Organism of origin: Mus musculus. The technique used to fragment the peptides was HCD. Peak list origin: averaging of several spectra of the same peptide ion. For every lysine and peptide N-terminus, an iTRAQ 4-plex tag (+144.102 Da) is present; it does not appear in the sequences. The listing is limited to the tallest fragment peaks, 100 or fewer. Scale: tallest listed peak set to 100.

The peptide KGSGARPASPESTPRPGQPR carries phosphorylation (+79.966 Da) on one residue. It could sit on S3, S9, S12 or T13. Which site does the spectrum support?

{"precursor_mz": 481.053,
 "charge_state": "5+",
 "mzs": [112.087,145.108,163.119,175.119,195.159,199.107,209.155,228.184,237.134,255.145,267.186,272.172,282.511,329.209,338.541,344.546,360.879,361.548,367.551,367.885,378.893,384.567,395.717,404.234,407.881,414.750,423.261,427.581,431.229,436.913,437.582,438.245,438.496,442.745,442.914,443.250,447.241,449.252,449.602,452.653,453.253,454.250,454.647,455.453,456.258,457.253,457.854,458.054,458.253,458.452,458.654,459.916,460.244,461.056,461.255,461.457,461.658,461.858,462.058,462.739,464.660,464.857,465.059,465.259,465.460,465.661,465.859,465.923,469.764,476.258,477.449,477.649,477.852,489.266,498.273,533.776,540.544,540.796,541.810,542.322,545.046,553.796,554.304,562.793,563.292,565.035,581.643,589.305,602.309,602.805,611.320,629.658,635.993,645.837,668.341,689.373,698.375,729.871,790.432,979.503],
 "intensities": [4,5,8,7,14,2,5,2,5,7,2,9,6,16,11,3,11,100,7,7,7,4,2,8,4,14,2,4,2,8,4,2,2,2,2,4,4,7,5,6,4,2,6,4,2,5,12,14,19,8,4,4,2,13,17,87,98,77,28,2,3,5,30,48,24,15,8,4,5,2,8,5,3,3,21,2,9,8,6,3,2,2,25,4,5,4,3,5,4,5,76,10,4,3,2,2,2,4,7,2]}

Ion evidence (y_11+++ at 407.881, y_9++ at 498.273 and y_11++ at 611.320) fits S9, not S12. Fits S9, not T13: y_11+++ at 407.881, y_9++ at 498.273 and y_11++ at 611.320. Compatible with b_6+++ at 282.511, b_8+++ at 338.541 and b_6++ at 423.261: S9. Not compatible: S3. Localized to S9: KGSGARPAS(ph)PESTPRPGQPR.

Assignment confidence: 95%
Fragment assignments:
precursor-H3PO4^5 isotope 461.658
precursor-H3PO4^5 461.457
precursor-H3PO4^5 2nd isotope 461.858
y_11++ 611.320
precursor-H3PO4^5 3rd isotope 462.058
y_5 554.304
y_9++ 498.273
b_6-NH3++ 414.750
b_8+++ 338.541
y_2 272.172
precursor-H2O^5 477.449
y_7++ 404.234
y_2-NH3 255.145
y_1 175.119
y_7-NH3 790.432
b_6+++ 282.511
b_1++ 209.155
precursor-NH3^5 477.649
y_11-NH3++ 602.805
y_4 457.253
y_10++ isotope 563.292
cleaved tag 145.108
y_11+++ 407.881
y_14-H3PO4++ 729.871
y_11-H2O++ 602.309
y_10++ 562.793
immonium R-NH3 112.087
precursor-NH3^5 isotope 477.852
y_12-H3PO4++ 645.837
y_9-H2O++ 489.266
y_7-NH3++ 395.717
PESTPR internal 668.341
b_6++ 423.261